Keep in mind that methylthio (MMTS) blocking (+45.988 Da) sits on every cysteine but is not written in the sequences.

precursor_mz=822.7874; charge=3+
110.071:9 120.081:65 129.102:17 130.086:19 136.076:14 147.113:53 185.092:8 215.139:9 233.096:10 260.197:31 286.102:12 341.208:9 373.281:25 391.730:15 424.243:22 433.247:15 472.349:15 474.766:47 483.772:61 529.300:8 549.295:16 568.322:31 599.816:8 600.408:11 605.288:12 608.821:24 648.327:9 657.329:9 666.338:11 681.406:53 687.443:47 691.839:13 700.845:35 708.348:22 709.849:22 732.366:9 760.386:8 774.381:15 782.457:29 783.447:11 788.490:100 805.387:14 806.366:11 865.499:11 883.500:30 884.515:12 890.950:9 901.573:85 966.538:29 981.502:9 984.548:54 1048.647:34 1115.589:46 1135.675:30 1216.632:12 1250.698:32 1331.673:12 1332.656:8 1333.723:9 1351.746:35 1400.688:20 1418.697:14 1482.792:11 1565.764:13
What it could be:
1) RGPTGVITTTMTDSFLTSQVLLK | almost certain
Modified residues: none; Error: +8.3 ppm; Bond coverage: 17 of 22; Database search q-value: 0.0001
Peak identities: 120.08 (immonium F) | 129.10 (y1-H2O) | 130.09 (y1-NH3) | 147.11 (y1) | 215.14 (int IT) | 233.10 (int TM) | 260.20 (y2) | 341.21 (b7^2+) | 373.28 (y3) | 391.73 (b8^2+) | 433.25 (b9-H2O^2+) | 472.35 (y4) | 483.77 (b10-H2O^2+) | 549.30 (b11-H2O^2+) | 568.32 (b6) | 599.82 (b12-H2O^2+) | 600.41 (y5) | 608.82 (b12^2+) | 657.33 (b13-H2O^2+) | 666.34 (b13^2+) | 681.41 (b7) | 687.44 (y6) | 700.85 (b14-H2O^2+) | 709.85 (b14^2+) | 774.38 (b15-H2O^2+) | 782.46 (b8) | 788.49 (y7) | 883.50 (b9) | 901.57 (y8) | 966.54 (b10-H2O) | 984.55 (b10) | 1048.65 (y9) | 1115.59 (b11) | 1135.68 (y10) | 1216.63 (b12) | 1250.70 (y11) | 1331.67 (b13) | 1351.75 (y12) | 1400.69 (b14-H2O) | 1418.70 (b14) | 1482.79 (y13) | 1565.76 (b15)

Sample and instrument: Organism of origin: Rattus norvegicus. Conditions of this sample: strain: BXH6 recombinant inbred; material: liver; genotype: wild type. enzyme=trypsin. MS instrument: Orbitrap Exploris 480 | fragmentation: HCD.